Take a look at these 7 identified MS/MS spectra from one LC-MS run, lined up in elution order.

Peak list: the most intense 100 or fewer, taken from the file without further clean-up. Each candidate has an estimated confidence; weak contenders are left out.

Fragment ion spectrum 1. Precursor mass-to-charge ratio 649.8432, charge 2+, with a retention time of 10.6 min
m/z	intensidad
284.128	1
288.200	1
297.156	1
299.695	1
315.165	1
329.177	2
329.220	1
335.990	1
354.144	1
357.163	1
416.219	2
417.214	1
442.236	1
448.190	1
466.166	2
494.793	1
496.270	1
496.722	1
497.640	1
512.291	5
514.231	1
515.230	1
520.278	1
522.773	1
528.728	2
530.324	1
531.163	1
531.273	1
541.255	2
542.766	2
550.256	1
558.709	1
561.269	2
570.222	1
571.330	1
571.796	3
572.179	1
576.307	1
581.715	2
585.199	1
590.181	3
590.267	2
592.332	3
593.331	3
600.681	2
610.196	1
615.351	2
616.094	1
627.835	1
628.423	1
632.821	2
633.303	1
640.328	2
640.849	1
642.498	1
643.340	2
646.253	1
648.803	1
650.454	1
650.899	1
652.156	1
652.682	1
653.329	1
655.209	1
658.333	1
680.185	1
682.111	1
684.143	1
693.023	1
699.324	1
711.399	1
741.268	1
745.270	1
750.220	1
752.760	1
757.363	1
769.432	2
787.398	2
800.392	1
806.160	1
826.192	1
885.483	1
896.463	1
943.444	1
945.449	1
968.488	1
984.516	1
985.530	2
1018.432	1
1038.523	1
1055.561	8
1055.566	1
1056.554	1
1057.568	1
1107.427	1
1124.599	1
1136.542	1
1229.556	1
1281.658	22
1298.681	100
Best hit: DKATNKEHSIR (prob. 90%)
Modifications: none | Error: -1.6 ppm | Intensity explained: 52% | Bond coverage: 7 of 10 | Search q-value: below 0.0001 | Protein: Chaperone protein DnaK (dnaK, A0A0H3C527) | Residues: 485-495
Marked peaks: 288.20 = y2+ | 512.29 = y4+ | 769.43 = y6+ | 442.24 = y7++ | 984.52 = y8+ | 1055.56 = y9+ | 592.33 = y10++ | 315.17 = b3+ | 416.22 = b4+ | 787.40 = b7+ | 1038.52 = y9-NH3+ | 297.16 = b3-H2O+ | 640.33 = b6-H2O+ | 640.85 = precursor-H2O++ | 1298.68 = precursor+

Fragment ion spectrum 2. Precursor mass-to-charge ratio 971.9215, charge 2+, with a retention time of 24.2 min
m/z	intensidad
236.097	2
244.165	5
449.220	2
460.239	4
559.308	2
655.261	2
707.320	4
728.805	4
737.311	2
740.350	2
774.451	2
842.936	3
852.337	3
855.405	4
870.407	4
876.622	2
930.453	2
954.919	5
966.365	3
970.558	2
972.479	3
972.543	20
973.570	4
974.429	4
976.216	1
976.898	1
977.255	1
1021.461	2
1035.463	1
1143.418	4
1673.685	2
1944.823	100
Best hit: MRDGFEDDTTESVSEPK (prob. 90%)
Modifications: none | Error: +1.2 ppm | Intensity explained: 7% | Bond coverage: 4 of 16 | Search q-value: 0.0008 | Protein: Zinc metallohydrolase, glyoxalase II family (CCNA_00399, A0A0H3C3I8) | Residues: 1-17
Marked peaks: 244.17 = y2+ | 460.24 = y4+ | 559.31 = y5+ | 966.37 = b8+

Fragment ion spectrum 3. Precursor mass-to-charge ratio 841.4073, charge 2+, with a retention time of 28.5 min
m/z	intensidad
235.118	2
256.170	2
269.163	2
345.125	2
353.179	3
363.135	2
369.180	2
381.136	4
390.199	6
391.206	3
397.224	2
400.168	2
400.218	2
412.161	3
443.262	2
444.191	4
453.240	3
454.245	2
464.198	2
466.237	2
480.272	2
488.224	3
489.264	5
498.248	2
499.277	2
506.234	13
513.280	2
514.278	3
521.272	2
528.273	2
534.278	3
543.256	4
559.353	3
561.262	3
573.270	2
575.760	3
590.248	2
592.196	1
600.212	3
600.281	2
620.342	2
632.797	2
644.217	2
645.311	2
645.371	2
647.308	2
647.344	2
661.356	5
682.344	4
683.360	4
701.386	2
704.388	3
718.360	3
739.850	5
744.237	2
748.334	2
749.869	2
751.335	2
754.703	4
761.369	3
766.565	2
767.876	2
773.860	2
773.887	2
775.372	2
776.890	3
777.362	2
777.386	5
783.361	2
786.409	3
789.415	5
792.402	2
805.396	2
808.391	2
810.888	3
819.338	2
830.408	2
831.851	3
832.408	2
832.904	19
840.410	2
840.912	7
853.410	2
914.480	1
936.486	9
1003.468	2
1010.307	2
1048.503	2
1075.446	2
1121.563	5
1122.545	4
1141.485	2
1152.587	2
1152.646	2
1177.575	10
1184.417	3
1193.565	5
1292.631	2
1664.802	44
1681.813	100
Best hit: VGGM[Oxidation]TVGQFQTAVQDK (prob. 90%)
Modifications: oxidation on M4 | Error: -8.4 ppm | Intensity explained: 19% | Bond coverage: 7 of 15 | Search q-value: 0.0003 | Protein: Polysaccharide export protein (CCNA_00168, A0A0H3C4L8) | Residues: 89-104
Marked peaks: 390.20 = y3+ | 489.26 = y4+ | 661.36 = y6+ | 789.42 = y7+ | 936.49 = y8+ | 1121.56 = y10+ | 561.26 = b6+ | 1122.55 = b11+ | 1193.57 = b12+ | 1292.63 = b13+ | 783.36 = y15-NH3++ | 444.19 = b5-H2O+ | 543.26 = b6-H2O+ | 600.28 = b7-H2O+ | 1003.47 = b10-H2O+ | 832.41 = precursor-H2O++ | 832.90 = precursor-NH3++ | 391.21 = y3+ 13C

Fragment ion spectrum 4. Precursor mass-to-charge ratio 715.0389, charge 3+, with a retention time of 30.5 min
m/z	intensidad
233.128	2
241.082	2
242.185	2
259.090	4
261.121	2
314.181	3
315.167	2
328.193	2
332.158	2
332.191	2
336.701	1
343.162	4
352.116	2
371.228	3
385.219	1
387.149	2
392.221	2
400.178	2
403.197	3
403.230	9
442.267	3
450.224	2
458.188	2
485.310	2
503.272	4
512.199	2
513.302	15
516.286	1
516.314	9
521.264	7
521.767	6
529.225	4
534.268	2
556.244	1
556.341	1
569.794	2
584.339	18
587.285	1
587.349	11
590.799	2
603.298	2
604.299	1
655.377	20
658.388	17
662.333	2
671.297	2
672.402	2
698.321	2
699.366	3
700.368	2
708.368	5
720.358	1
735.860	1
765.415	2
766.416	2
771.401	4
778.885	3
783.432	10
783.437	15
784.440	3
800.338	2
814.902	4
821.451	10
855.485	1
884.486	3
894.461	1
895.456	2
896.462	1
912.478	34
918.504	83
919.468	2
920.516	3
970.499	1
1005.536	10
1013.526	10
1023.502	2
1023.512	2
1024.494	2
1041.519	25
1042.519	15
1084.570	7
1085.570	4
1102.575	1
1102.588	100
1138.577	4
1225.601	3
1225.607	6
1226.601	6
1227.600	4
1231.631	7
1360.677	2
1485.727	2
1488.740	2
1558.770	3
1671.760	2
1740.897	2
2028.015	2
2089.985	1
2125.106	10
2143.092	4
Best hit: KLEAAAAQEEPSPYAAIAQGK (prob. 99%)
Modifications: none | Error: -0.4 ppm | Intensity explained: 84% | Bond coverage: 18 of 20 | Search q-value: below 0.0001 | Protein: Multidrug resistance efflux pump (CCNA_02174, A0A0H3CA08) | Residues: 37-57
Marked peaks: 332.19 = y3+ | 403.23 = y4+ | 516.31 = y5+ | 587.35 = y6+ | 658.39 = y7+ | 821.45 = y8+ | 918.50 = y9+ | 1005.54 = y10+ | 503.27 = y10++ | 1102.59 = y11+ | 1231.63 = y12+ | 1360.68 = y13+ | 1488.74 = y14+ | 242.19 = b2+ | 371.23 = b3+ | 442.27 = b4+ | 513.30 = b5+ | 584.34 = b6+ | 655.38 = b7+ | 328.19 = b7++ | 783.44 = b8+ | 392.22 = b8++ | 912.48 = b9+ | 1041.52 = b10+ | 521.26 = b10++ | 1138.58 = b11+ | 569.79 = b11++ | 1225.61 = b12+ | 1485.73 = b14+ | 778.89 = b15++ | 1740.90 = b17+ | 970.50 = b19++ | 314.18 = y3-H2O+ | 315.17 = y3-NH3+ | 385.22 = y4-H2O+ | 1084.57 = y11-H2O+ | 735.86 = y14-H2O++ | 894.46 = b9-H2O+ | 895.46 = b9-NH3+ | 1023.51 = b10-H2O+ | 1024.49 = b10-NH3+ | 485.31 = a5+ | 884.49 = a9+ | 1013.53 = a10+ | 2143.09 = precursor+ | 233.13 = internal PY-CO | 261.12 = internal PY | 332.16 = internal PYA | 343.16 = internal EAAA | 387.15 = internal QEE | 403.20 = internal PYAA | 458.19 = internal AQEE | 587.29 = internal PSPYAA | 521.77 = b10++ 13C | 784.44 = b8+ 13C | 896.46 = b9-NH3+ 13C | 1042.52 = b10+ 13C | 1085.57 = y11-H2O+ 13C | 1226.60 = b12+ 13C | 1227.60 = b12+ 13C2

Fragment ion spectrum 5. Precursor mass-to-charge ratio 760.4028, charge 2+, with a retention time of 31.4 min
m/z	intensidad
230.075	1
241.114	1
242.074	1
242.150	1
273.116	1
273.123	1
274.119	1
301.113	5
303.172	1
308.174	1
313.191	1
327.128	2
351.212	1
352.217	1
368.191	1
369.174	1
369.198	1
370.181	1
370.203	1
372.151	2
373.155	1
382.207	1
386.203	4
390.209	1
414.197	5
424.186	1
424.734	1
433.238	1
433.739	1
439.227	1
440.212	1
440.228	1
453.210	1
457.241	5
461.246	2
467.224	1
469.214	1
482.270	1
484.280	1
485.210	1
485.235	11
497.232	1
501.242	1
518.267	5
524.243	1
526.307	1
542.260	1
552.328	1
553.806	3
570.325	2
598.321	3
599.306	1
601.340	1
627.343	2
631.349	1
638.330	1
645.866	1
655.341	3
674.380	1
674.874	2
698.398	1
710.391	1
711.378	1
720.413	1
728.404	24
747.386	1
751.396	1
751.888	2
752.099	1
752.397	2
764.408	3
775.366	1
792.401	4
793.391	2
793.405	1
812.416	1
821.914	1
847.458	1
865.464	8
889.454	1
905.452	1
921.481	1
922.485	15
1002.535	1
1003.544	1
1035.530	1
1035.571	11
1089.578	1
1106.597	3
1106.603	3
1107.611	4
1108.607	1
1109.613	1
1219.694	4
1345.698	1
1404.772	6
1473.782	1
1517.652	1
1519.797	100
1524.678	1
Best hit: NADLALYRAKGDGR (prob. 90%)
Modifications: none | Error: +0.5 ppm | Intensity explained: 64% | Bond coverage: 5 of 13 | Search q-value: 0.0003 | Protein: PAS family GGDEF/EAL protein (CCNA_00777, A0A0H3C695) | Residues: 504-517
Marked peaks: 922.49 = y8+ | 1035.57 = y9+ | 1106.60 = y10+ | 553.81 = y10++ | 1219.69 = y11+ | 301.11 = b3+ | 414.20 = b4+ | 485.24 = b5+ | 598.32 = b6+ | 1345.70 = b13+ | 905.45 = y8-NH3+ | 1089.58 = y10-NH3+ | 601.34 = y11-H2O++ | 467.22 = b5-H2O+ | 273.12 = a3+ | 386.20 = a4+ | 457.24 = a5+ | 570.33 = a6+ | 751.40 = precursor-H2O++ | 751.89 = precursor-NH3++ | 1519.80 = precursor+ | 230.08 = internal GDG | 752.40 = precursor-NH3++ 13C | 1107.61 = y10+ 13C | 1108.61 = y10+ 13C2 | 1109.61 = y10+ 13C3

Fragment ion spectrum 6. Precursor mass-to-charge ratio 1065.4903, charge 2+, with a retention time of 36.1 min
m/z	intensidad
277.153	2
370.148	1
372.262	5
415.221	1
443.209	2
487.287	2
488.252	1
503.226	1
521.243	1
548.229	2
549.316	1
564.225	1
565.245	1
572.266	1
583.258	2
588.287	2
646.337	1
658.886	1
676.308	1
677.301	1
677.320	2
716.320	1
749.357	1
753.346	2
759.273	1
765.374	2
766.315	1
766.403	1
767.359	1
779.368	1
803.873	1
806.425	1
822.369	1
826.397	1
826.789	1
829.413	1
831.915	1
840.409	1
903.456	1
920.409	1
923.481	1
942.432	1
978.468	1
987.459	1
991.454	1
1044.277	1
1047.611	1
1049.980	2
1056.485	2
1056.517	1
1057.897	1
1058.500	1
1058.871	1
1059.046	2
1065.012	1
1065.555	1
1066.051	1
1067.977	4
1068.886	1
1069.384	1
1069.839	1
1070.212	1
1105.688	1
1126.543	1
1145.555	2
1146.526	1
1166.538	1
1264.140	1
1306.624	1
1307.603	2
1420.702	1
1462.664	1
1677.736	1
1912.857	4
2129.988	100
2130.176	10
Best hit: FAYAEEIYQYSDYDPKK (prob. 90%)
Modifications: none | Error: +1.5 ppm | Intensity explained: 7% | Bond coverage: 5 of 16 | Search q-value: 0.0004 | Protein: Glycosyl hydrolase (CCNA_02102, A0A0H3C8Z0) | Residues: 179-195
Marked peaks: 372.26 = y3+ | 487.29 = y4+ | 765.37 = y6+ | 572.27 = y9++ | 1677.74 = y13+ | 987.46 = b8+ | 1056.49 = precursor-H2O++

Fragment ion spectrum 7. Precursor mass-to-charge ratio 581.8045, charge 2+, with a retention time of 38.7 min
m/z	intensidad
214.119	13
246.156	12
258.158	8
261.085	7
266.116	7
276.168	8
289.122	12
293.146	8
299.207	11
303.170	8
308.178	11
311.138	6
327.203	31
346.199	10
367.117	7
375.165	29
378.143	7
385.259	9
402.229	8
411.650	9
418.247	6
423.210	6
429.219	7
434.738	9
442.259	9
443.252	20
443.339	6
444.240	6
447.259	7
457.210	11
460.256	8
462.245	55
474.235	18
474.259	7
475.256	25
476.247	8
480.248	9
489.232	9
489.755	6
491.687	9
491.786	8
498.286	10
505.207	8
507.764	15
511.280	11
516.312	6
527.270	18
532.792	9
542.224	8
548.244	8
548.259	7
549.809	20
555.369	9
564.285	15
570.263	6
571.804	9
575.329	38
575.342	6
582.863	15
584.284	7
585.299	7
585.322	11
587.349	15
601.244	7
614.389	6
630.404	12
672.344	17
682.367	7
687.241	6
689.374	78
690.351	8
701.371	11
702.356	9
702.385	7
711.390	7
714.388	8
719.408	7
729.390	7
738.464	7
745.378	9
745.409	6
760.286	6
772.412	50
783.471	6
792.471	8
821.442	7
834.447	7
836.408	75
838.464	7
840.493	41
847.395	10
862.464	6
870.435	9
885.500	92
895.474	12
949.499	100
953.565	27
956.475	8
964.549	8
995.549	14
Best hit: NVLM[Oxidation]NLWTR (prob. 99%)
Modifications: oxidation on M4 | Error: -1.7 ppm | Intensity explained: 49% | Bond coverage: 6 of 8 | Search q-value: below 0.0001 | Protein: Ferrous iron transport protein B (CCNA_00749, A0A0H3C5G5) | Residues: 456-464
Marked peaks: 276.17 = y2+ | 462.25 = y3+ | 575.33 = y4+ | 689.37 = y5+ | 836.41 = y6+ | 949.50 = y7+ | 475.26 = y7++ | 214.12 = b2+ | 327.20 = b3+ | 474.24 = b4+ | 701.37 = b6+ | 258.16 = y2-H2O+ | 444.24 = y3-H2O+ | 672.34 = y5-NH3+ | 772.41 = y6-CH4SO+ | 885.50 = y7-CH4SO+ | 443.25 = y7-CH4SO++ | 457.21 = b4-NH3+ | 570.26 = b5-H2O+ | 870.44 = b7-NH3+ | 299.21 = a3+ | 549.81 = precursor-CH4SO++

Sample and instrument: The sample originates from Caulobacter vibrioides NA1000. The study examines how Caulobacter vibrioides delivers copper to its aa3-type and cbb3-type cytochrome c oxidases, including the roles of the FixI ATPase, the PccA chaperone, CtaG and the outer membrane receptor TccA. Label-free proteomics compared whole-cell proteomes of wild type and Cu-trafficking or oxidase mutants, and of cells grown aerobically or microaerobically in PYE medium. enzyme=trypsin. The measurements were made on timsTOF Pro.